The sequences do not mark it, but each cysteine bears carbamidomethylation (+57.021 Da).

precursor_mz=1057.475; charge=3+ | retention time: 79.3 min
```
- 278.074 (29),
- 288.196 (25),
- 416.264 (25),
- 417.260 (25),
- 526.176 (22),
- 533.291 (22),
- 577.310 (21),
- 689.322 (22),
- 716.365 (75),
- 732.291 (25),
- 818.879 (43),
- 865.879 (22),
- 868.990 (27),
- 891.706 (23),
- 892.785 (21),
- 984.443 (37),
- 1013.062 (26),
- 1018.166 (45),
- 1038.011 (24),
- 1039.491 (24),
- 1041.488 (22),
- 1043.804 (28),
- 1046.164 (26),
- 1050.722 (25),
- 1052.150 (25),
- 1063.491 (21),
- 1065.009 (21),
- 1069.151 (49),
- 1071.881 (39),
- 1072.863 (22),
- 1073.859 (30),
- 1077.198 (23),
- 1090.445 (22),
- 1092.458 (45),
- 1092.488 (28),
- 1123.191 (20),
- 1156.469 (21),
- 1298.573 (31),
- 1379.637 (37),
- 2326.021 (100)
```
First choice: TQIAYNGYYGFEEVSNELNMMNADQLR, probability 0.60 or something unlisted, probability 0.40
Peak labels: 416.264 -> y3, 716.365 -> y6, 1092.488 -> y9

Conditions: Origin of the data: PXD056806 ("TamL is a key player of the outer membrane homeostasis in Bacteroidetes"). The sample was sourced from Flavobacterium johnsoniae. Conditions of this sample: medium: CYE medium. Proteins were cut into peptides with trypsin. Recorded on timsTOF Pro.